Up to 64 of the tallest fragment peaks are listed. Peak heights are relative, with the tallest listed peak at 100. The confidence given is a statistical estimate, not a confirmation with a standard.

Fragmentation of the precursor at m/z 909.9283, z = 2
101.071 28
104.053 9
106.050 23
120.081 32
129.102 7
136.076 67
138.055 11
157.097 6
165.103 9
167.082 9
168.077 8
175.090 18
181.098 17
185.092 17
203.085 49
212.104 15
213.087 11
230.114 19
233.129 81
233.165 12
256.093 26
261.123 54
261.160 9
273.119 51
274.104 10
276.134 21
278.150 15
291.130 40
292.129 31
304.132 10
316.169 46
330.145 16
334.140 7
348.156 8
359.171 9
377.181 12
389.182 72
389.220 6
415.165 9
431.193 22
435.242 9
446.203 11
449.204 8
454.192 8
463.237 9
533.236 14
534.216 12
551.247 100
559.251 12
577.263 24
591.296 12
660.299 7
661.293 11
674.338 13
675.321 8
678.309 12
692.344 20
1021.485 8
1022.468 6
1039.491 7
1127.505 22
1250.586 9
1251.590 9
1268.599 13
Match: MALFQTPSYTQPYQGS
Match probability: 0.99
Also possible: none
PTMs: none; Formula: C82H119N19O26S; Backbone bonds with an ion: 10 of 15; Observed mass: 1817.842 Da; Order not fixed by the main ion series: M1-A2, P7-Y9, T10-Q11, Q14-G15
Assignments:
106.050 → y1
291.130 → y3
454.192 → y4
551.247 → y5
1127.505 → y10
203.085 → b2
316.169 → b3
463.237 → b4
591.296 → b5
692.344 → b6
1039.491 → b9
1268.599 → b11
273.119 → y3-H2O
274.104 → y3-NH3
533.236 → y5-H2O
534.216 → y5-NH3
661.293 → y6-H2O
674.338 → b6-H2O
675.321 → b6-NH3
1021.485 → b9-H2O
1022.468 → b9-NH3
1250.586 → b11-H2O
175.090 → a2
435.242 → a4
157.097 → internal PS-CO
167.082 → internal PS-H2O
185.092 → internal PS
212.104 → internal QT-H2O
230.114 → internal QT
233.129 → internal PY-CO
233.165 → internal LF-CO
261.123 → internal PY
261.160 → internal LF
276.134 → internal FQ
292.129 → internal YQ
330.145 → internal PSY-H2O
348.156 → internal PSY
359.171 → internal FQT-H2O
377.181 → internal FQT
389.182 → internal QPY
389.220 → internal LFQ
446.203 → internal PYQG
449.204 → internal TPSY
577.263 → internal PSYTQ
101.071 → immonium Q
104.053 → immonium M
120.081 → immonium F
136.076 → immonium Y
1251.590 → b11-H2O M+1

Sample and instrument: The material is from Homo sapiens. Sample details: material: urine; extract: strong anion exchange eluate, 0.8 M NaCl, chondroitinase ABC; method: Q Exactive, HCD. Ions fragmented via HCD.